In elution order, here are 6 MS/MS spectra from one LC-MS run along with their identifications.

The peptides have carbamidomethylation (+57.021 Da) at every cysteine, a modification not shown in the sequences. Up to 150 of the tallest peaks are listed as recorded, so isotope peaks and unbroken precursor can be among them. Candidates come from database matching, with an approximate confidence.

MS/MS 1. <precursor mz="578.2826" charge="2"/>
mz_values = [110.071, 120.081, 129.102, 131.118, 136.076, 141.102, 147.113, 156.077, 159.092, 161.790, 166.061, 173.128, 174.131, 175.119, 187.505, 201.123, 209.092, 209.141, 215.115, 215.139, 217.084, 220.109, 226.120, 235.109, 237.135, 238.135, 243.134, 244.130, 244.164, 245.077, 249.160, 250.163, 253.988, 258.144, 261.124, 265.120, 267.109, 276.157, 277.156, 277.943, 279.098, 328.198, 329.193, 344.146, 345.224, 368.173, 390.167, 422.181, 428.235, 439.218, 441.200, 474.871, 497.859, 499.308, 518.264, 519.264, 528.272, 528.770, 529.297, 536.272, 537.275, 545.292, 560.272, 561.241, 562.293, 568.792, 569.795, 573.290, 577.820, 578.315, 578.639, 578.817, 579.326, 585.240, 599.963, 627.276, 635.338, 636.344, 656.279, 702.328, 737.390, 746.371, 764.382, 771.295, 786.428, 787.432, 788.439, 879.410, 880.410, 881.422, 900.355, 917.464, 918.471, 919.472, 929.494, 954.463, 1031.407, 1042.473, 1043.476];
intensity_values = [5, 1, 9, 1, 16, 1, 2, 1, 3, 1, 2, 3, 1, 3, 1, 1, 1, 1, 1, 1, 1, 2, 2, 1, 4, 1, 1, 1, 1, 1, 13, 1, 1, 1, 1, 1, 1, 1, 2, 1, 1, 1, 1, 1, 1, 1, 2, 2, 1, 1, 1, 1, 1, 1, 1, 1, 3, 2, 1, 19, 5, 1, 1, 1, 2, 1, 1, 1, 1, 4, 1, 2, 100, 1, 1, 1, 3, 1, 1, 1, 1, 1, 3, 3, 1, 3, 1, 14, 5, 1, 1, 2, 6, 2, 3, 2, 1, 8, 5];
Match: IYDEVPYEK, confident, 99%
Mods: none | Formula: C54H78N10O18 | Protein: Actin filament-associated protein 1-like 1 (Afap1l1, Q8BZI0) | Taxon: Mus musculus
Peaks accounted for:
y1-H2O: 129.102
immonium Y: 136.076
y1: 147.113
int(DE-CO): 217.084
int(DE): 245.077
a2: 249.160
a2 isotope: 250.163
y2-H2O: 258.144
int(PY): 261.124
y2: 276.157
b2: 277.156
int(YD): 279.098
int(DEV): 344.146
int(PYE): 390.167
y3: 439.218
int(DEVP): 441.200
y4-H2O: 518.264
y4: 536.272
y4 isotope: 537.275
y5: 635.338
y5 isotope: 636.344
y6-H2O: 746.371
y6: 764.382
y7: 879.410
y7 isotope: 880.410
y8: 1042.473
y8 isotope: 1043.476

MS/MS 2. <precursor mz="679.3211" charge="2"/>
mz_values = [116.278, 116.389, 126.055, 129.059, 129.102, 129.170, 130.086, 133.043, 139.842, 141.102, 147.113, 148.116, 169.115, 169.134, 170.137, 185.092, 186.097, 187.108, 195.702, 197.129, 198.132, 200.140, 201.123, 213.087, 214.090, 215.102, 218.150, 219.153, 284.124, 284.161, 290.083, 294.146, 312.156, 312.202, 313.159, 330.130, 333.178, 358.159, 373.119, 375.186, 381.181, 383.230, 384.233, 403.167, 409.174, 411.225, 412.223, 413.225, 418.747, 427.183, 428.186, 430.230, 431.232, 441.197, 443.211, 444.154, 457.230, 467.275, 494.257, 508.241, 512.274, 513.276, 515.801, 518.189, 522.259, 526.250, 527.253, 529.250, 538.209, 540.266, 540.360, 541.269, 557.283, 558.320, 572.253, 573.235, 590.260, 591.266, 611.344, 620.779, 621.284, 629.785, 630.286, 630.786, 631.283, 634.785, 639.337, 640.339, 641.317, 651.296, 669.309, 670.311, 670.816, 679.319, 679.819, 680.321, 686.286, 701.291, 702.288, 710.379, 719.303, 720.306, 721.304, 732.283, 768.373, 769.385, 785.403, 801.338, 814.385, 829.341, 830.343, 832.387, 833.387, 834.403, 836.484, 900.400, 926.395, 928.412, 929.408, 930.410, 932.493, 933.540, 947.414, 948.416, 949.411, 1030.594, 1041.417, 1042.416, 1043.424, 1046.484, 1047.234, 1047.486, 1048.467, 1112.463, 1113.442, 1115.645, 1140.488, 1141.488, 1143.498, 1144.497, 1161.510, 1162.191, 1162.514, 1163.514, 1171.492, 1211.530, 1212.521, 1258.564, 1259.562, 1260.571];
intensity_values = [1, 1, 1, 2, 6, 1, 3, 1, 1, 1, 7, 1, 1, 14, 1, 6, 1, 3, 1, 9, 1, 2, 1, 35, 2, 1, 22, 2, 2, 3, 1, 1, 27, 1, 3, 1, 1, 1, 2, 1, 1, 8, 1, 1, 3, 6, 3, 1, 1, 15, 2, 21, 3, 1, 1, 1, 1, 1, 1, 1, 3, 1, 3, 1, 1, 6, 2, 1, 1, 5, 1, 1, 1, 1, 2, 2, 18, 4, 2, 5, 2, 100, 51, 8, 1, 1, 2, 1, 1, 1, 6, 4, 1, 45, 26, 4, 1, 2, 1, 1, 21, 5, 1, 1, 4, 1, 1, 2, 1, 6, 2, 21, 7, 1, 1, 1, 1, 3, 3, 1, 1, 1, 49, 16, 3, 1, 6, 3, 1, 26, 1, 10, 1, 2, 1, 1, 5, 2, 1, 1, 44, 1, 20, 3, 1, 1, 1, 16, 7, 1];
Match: VPDVDLECPDAK, confident, 99%
Mods: only the fixed ones | Formula: C57H92N14O22S | Protein: AHNAK nucleoprotein (Ahnak, E9Q616) | Taxon: Mus musculus
Peaks accounted for:
y1-H2O: 129.102
y1-NH3: 130.086
immonium C(cam): 133.043
y1: 147.113
y1 isotope: 148.116
a2: 169.134
a2 isotope: 170.137
int(PD-CO): 185.092
int(PD-CO) isotope: 186.097
int(DV-CO): 187.108
b2: 197.129
b2 isotope: 198.132
y2-H2O: 200.140
y2-NH3: 201.123
int(PD): 213.087
int(PD) isotope: 214.090
int(DV): 215.102
y2: 218.150
y2 isotope: 219.153
int(PDA): 284.124
a3: 284.161
int(EC): 290.083
b3-H2O: 294.146
b3: 312.156
b3 isotope: 313.159
int(DVD): 330.130
y3: 333.178
int(DLE): 358.159
int(CPD): 373.119
a4: 383.230
a4 isotope: 384.233
int(LEC): 403.167
b4: 411.225
y4-H2O: 412.223
y4-H2O isotope: 413.225
int(PDVD): 427.183
int(PDVD) isotope: 428.186
y4: 430.230
y4 isotope: 431.232
int(DVDL): 443.211
int(CPDA): 444.154
int(VDLE): 457.230
b5-H2O: 508.241
int(DLEC): 518.189
b5: 526.250
b5 isotope: 527.253
int(PDVDL): 540.266
int(PDVDL) isotope: 541.269
y5-H2O: 572.253
y5-NH3: 573.235
y5: 590.260
y5 isotope: 591.266
a6: 611.344
y11-H2O^2: 620.779
y11-H2O^2 isotope: 621.284
y11^2: 629.785
y11^2 isotope: 630.286
y11^2 2nd isotope: 630.786
y11^2 3rd isotope: 631.283
b6: 639.337
b6 isotope: 640.339
int(PDVDLE): 669.309
int(PDVDLE) isotope: 670.311
prec^2: 679.319
prec^2 isotope: 679.819
prec^2 2nd isotope: 680.321
y6-H2O: 701.291
y6-H2O isotope: 702.288
y6: 719.303
y6 isotope: 720.306
y6 2nd isotope: 721.304
b7: 768.373
y7-H2O: 814.385
y7: 832.387
y7 isotope: 833.387
b8: 928.412
b8 isotope: 929.408
b8 2nd isotope: 930.410
y8: 947.414
y8 isotope: 948.416
y8 2nd isotope: 949.411
y9: 1046.484
y9 isotope: 1047.486
b10: 1140.488
b10 isotope: 1141.488
y10-H2O: 1143.498
y10-H2O isotope: 1144.497
y10: 1161.510
y10 isotope: 1162.514
y10 2nd isotope: 1163.514
b11: 1211.530
y11: 1258.564
y11 isotope: 1259.562
y11 2nd isotope: 1260.571

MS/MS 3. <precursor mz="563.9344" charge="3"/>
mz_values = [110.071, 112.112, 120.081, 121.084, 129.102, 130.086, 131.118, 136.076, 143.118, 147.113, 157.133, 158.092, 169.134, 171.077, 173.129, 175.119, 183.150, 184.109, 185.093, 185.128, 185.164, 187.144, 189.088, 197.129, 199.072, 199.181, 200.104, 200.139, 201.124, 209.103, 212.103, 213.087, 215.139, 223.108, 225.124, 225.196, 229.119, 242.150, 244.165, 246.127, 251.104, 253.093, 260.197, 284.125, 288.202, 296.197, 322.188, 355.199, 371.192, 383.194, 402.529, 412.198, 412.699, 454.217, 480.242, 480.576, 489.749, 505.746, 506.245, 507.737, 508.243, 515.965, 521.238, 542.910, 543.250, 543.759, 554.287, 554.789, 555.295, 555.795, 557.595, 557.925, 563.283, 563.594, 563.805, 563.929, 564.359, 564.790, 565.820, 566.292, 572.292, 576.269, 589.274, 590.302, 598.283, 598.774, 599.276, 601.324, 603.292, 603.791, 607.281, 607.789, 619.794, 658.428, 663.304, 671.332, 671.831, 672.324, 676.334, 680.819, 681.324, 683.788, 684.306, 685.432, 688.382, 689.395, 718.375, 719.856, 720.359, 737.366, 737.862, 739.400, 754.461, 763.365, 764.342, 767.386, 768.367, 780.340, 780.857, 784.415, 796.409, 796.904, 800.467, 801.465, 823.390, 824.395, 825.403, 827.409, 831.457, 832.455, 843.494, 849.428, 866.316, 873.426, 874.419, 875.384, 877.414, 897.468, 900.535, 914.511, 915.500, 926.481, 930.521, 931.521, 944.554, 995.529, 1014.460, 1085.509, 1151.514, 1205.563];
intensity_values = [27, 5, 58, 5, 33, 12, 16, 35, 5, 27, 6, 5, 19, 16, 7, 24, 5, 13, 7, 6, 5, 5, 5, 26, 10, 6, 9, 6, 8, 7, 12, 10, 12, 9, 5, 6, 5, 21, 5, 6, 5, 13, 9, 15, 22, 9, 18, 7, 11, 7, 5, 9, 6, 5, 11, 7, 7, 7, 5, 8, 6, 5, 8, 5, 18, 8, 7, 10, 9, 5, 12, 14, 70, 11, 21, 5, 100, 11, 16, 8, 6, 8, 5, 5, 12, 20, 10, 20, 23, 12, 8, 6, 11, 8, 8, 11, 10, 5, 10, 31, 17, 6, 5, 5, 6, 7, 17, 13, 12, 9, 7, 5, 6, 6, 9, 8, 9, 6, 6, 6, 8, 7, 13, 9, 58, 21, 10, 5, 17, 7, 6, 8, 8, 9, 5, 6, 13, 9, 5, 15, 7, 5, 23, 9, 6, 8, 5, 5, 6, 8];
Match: ESLFQAHIQDMNEK, confident, 99%
Mods: none | Formula: C72H112N20O25S | Protein: Golgin subfamily A member 4 (Golga4, Q91VW5) | Taxon: Mus musculus
Peaks accounted for:
immonium H: 110.071
immonium F: 120.081
immonium F isotope: 121.084
y1-H2O: 129.102
y1-NH3: 130.086
y1: 147.113
a2: 189.088
b2-H2O: 199.072
int(AHI): 322.188
y11^3: 454.217
y8^2: 507.737
y8^2 isotope: 508.243
y4: 521.238
y9^2: 543.250
prec-H2O^3: 557.925
b10-H2O^2: 576.269
y10-H2O^2: 598.283
y10-NH3^2: 598.774
y10-NH3^2 isotope: 599.276
y10^2: 607.281
b6: 676.334
y11^2: 680.819
y11^2 isotope: 681.324
y12^2: 737.366
y12^2 isotope: 737.862
y7: 877.414
b8: 926.481
y8: 1014.460
y9: 1085.509

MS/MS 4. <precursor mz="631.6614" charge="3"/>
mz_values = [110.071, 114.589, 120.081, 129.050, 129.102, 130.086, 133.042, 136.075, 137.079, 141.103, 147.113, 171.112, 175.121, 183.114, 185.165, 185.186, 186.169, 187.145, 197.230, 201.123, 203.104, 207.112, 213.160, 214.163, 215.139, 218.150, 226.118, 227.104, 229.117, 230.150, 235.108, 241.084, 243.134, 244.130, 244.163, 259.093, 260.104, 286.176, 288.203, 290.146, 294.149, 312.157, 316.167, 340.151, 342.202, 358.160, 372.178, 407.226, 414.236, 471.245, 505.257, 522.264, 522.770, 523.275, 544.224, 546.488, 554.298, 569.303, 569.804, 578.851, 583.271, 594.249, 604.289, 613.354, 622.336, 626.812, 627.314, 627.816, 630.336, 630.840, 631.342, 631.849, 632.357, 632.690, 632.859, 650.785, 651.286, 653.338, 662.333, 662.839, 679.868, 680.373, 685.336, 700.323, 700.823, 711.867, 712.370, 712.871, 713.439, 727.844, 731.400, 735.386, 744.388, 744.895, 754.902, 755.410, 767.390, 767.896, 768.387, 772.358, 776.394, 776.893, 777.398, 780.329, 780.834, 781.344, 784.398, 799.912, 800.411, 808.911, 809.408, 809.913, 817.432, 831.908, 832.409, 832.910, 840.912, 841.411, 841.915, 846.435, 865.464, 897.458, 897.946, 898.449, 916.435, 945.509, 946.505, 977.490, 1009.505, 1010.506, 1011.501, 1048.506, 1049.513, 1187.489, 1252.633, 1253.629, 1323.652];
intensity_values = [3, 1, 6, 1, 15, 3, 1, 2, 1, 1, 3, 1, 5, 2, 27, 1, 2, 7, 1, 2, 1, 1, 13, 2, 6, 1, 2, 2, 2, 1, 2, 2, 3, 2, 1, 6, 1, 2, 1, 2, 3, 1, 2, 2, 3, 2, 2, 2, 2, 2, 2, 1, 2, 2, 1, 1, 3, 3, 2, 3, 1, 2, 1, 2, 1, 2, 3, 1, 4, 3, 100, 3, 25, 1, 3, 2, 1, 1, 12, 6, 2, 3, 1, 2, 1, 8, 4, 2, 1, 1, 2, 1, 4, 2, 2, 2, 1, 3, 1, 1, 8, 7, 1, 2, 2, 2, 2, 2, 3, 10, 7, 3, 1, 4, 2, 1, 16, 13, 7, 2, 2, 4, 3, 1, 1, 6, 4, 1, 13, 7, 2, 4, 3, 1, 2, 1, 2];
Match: VLEEVADKPQTEFLM[Oxidation]K, confident, 99%
Mods: oxidation on M15 | Formula: C84H137N19O28S | Protein: Tripartite motif-containing protein 72 (Trim72, Q1XH17) | Taxon: Mus musculus
Peaks accounted for:
immonium F: 120.081
y1-H2O: 129.102
y1-NH3: 130.086
y1: 147.113
int(VA): 171.112
a2: 185.165
a2 isotope: 186.169
int(EV-CO): 201.123
b2: 213.160
b2 isotope: 214.163
int(LE-CO): 215.139
int(PQ): 226.118
int(EV): 229.117
y2-CH4SO: 230.150
int(EE-H2O): 241.084
int(LE): 243.134
int(DK): 244.130
int(EE): 259.093
y2: 294.149
int(EEV-H2O): 340.151
b3: 342.202
int(EEV): 358.160
int(LEE): 372.178
y3: 407.226
int(VADK): 414.236
b4: 471.245
y8^2: 505.257
y4: 554.298
y9^2: 569.303
y9^2 isotope: 569.804
y10^2: 626.812
y11-CH4SO^2: 630.336
y11-CH4SO^2 isotope: 630.840
y11-H2O^2: 653.338
y11^2: 662.333
y11^2 isotope: 662.839
y12-CH4SO^2: 679.868
y12-CH4SO^2 isotope: 680.373
y12^2: 711.867
y12^2 isotope: 712.370
y12^2 2nd isotope: 712.871
y13-CH4SO^2: 744.388
y13-CH4SO^2 isotope: 744.895
y13-H2O^2: 767.390
y13^2: 776.394
y13^2 isotope: 776.893
y13^2 2nd isotope: 777.398
y6: 784.398
b14^2: 800.411
y14-CH4SO^2: 808.911
y14-CH4SO^2 isotope: 809.408
y14-CH4SO^2 2nd isotope: 809.913
y14-H2O^2: 831.908
y14-H2O^2 isotope: 832.409
y14-H2O^2 2nd isotope: 832.910
y14^2: 840.912
y14^2 isotope: 841.411
y14^2 2nd isotope: 841.915
y15^2: 897.458
y8-CH4SO: 945.509
y8-CH4SO isotope: 946.505
y8: 1009.505
y8 isotope: 1010.506
y8 2nd isotope: 1011.501
y10: 1252.633
y10 isotope: 1253.629
y11: 1323.652

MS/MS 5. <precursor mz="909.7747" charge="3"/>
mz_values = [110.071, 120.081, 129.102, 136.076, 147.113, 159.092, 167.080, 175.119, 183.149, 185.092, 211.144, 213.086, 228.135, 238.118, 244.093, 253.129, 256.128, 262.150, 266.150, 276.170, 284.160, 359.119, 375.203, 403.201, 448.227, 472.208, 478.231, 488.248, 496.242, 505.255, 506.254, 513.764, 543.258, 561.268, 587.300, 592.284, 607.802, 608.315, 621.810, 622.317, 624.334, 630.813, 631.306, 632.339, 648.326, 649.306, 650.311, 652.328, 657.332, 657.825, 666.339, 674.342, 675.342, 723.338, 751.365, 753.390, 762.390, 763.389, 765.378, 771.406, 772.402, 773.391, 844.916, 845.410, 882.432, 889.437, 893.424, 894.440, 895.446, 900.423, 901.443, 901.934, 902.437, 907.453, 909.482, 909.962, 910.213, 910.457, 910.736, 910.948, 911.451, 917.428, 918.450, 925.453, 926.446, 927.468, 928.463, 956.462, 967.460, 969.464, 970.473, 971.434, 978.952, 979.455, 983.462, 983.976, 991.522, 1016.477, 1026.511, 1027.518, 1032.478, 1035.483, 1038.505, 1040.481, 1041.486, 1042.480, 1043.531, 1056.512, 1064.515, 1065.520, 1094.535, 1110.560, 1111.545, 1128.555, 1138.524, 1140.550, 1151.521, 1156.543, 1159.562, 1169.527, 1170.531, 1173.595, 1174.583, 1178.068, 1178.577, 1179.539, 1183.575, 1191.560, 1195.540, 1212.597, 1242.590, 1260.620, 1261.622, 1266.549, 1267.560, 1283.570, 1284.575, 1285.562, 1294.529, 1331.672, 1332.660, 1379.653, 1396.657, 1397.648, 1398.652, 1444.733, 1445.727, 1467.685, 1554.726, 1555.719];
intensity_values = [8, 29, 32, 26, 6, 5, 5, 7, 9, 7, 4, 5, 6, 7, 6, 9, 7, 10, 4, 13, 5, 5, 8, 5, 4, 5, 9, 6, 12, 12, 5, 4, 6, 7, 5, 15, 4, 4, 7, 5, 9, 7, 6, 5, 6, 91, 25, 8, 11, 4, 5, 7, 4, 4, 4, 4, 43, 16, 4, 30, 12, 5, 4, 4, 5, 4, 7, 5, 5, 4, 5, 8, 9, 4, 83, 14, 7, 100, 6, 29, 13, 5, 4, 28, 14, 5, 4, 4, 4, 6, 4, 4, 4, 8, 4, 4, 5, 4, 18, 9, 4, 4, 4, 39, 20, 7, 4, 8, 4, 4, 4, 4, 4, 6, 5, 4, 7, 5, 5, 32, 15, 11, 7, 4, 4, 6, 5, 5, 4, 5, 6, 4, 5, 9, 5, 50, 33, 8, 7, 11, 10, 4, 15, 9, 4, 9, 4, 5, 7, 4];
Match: FKPDPSVPSAFSALNEDYIGSGWSR, confident, 99%
Mods: none | Formula: C124H179N31O39 | Protein: Nuclease EXOG, mitochondrial (Exog, Q8C163) | Taxon: Mus musculus
Peaks accounted for:
immonium F: 120.081
immonium Y: 136.076
immonium W: 159.092
int(PS-H2O): 167.080
y1: 175.119
int(PS): 185.092
int(PD): 213.086
int(LN): 228.135
int(PSA-H2O): 238.118
int(NE): 244.093
y4^2: 253.129
int(PSA): 256.128
y2: 262.150
int(PSV-H2O): 266.150
b2: 276.170
int(PSV): 284.160
int(NED): 359.119
y3: 448.227
b4: 488.248
int(PDPSV): 496.242
y4: 505.255
y4 isotope: 506.254
b10^2: 513.764
int(PSAFSA): 561.268
b11^2: 587.300
y5: 592.284
b12-H2O^2: 621.810
b12-H2O^2 isotope: 622.317
b12^2: 630.813
y6-H2O: 631.306
y6: 649.306
y6 isotope: 650.311
b13-H2O^2: 657.332
b13-NH3^2: 657.825
b13^2: 666.339
b7-H2O: 753.390
y7: 762.390
y7 isotope: 763.389
b7: 771.406
b17-NH3^2: 893.424
b17^2: 901.934
b17^2 isotope: 902.437
y8-H2O: 907.453
y8: 925.453
y18^2: 978.952
y18^2 isotope: 979.455
b18^2: 983.462
b10: 1026.511
b10 isotope: 1027.518
y9: 1040.481
y9 isotope: 1041.486
y9 2nd isotope: 1042.480
y21-H2O^2: 1111.545
b22^2: 1140.550
y10-H2O: 1151.521
y10: 1169.527
y10 isotope: 1170.531
b11: 1173.595
y22^2: 1178.068
y22^2 isotope: 1178.577
b12: 1260.620
b12 isotope: 1261.622
y11-NH3: 1266.549
y11-NH3 isotope: 1267.560
y11: 1283.570
y11 isotope: 1284.575
b13: 1331.672
y12: 1396.657
b14: 1444.733
b14 isotope: 1445.727
y13: 1467.685
y14: 1554.726
y14 isotope: 1555.719

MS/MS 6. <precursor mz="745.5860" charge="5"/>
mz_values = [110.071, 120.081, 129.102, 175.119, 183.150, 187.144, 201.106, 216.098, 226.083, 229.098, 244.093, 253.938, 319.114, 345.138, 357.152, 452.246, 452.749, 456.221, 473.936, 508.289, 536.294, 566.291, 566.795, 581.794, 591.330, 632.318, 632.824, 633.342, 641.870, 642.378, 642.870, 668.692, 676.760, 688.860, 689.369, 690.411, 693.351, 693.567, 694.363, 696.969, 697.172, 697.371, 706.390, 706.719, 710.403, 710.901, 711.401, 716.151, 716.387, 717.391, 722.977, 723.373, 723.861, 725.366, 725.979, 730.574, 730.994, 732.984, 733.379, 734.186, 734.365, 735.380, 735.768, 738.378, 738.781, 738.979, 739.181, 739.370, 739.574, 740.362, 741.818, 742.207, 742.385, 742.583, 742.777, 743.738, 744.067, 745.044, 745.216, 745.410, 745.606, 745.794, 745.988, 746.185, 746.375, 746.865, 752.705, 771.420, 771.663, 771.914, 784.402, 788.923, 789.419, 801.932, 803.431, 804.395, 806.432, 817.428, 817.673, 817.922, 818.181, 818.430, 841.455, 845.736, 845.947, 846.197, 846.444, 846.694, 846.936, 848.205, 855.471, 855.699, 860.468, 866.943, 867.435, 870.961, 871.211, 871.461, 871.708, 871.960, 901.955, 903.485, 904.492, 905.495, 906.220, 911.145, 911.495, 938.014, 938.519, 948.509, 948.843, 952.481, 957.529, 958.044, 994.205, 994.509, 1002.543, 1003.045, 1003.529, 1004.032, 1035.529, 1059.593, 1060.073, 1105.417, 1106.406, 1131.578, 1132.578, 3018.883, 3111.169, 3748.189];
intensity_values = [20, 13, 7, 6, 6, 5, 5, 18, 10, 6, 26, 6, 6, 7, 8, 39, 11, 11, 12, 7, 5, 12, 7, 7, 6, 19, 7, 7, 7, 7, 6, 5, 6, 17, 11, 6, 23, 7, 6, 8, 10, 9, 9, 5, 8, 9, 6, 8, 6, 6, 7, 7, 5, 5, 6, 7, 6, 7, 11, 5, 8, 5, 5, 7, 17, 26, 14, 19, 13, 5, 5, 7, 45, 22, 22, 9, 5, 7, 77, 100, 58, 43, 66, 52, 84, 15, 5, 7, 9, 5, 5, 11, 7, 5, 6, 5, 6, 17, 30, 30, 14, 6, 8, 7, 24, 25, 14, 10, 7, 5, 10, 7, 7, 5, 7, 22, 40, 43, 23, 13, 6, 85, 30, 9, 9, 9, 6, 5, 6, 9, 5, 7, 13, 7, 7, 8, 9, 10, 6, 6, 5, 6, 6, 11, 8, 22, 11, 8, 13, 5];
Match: NETLDATHLAEFHQIEGVIADHGLTLGHLM[Oxidation]GVLR, fairly confident, 90%
Mods: oxidation on M30 | Formula: C163H259N47O51S | Protein: Phenylalanine--tRNA ligase alpha subunit (Farsa, Q8C0C7) | Taxon: Mus musculus
Peaks accounted for:
immonium H: 110.071
immonium F: 120.081
y1: 175.119
a2: 216.098
b2-H2O: 226.083
b2: 244.093
b3: 345.138
y13^3: 473.936
y5: 591.330
y12^2: 641.870
y12^2 isotope: 642.378
y19^3: 668.692
y31^5: 676.760
y32^5: 696.969
y32^5 isotope: 697.172
y32^5 2nd isotope: 697.371
y20^3: 706.390
y20^3 isotope: 706.719
y13^2: 710.403
y13^2 isotope: 710.901
y13^2 2nd isotope: 711.401
y15^2: 803.431
y18^2: 938.014
y18^2 isotope: 938.519
y19^2: 1002.543
y19^2 isotope: 1003.045

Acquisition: This sample is of Mus musculus origin. Nuclear/cytoplasmic protein kit extraction, sonication, acetone precipitation, trypsin digestion, DTT/IAA; nanoLC (EASY-nLC 1200, 25 cm C18, 90 min gradient) on Orbitrap Exploris 480 with FAIMS (-45/-65 V), DDA top-25 HCD. Recorded for this sample: material: primary myoblasts; genotype: floxed control (Tnf flox); time: 2 days differentiation; extract: nuclear protein fraction. Cleavage enzyme: trypsin. The instrument in this experiment was Orbitrap Exploris 480; ions were fragmented by HCD.